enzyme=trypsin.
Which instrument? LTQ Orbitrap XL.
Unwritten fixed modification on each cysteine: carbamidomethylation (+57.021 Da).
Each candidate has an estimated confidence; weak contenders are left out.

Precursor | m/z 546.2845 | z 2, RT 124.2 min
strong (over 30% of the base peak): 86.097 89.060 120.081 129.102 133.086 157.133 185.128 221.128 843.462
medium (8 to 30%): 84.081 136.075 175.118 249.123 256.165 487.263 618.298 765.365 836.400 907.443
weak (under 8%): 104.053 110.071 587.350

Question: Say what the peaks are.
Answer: y1 175.118; y4 487.263; y5 618.298; y6 765.365; y7 836.400; y8 907.443; b2 185.128; b3 256.165; a2 157.133; immonium L/I 86.097; immonium M 104.053; immonium F 120.081

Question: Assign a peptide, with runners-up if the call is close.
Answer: ALAAFMPQSR, high, 99%

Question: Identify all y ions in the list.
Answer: y1, y4, y5, y6, y7 and y8.

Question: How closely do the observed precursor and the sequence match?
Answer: A theoretical m/z of 546.2870 puts the error at -4.5 ppm.